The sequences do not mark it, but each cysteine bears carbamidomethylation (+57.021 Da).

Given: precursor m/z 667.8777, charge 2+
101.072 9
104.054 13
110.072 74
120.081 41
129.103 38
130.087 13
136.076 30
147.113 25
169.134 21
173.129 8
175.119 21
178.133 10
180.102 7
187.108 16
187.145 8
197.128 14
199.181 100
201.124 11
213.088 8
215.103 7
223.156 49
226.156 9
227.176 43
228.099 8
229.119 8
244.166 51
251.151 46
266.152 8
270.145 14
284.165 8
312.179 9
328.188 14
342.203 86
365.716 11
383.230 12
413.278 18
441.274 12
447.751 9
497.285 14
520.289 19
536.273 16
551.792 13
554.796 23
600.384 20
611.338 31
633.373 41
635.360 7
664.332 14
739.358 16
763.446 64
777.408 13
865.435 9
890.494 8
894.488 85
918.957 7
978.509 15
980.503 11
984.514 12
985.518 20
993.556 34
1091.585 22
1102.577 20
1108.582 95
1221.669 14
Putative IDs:
- ILDVMYSRLPK: 99%
Modified residues: none | Calculated mass: 1333.7428 Da | Cleavages seen: 9 of 10 | Protein match: DNA-dependent protein kinase catalytic subunit (PRKDC, P78527)
Labelled peaks: 147.11 is y1, 244.17 is y2, 600.38 is y5, 763.45 is y6, 894.49 is y7, 447.75 is y7²⁺, 993.56 is y8, 497.29 is y8²⁺, 1108.58 is y9, 554.80 is y9²⁺, 1221.67 is y10, 611.34 is y10²⁺, 227.18 is b2, 342.20 is b3, 441.27 is b4, 978.51 is b8, 1091.59 is b9, 129.10 is y1-H2O, 130.09 is y1-NH3, 226.16 is y2-H2O, 199.18 is a2, 413.28 is a4, 187.11 is int DV-CO, 201.12 is int LD-CO, 215.10 is int DV, 229.12 is int LD, 328.19 is int LDV, 520.29 is int YSRL, 104.05 is immonium M, 136.08 is immonium Y

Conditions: The sample was sourced from Homo sapiens. Recorded for this sample: material: cells; extract: HLA class I bound peptides (immunoprecipitation); fraction: SCX fraction 3. Fragmentation: HCD.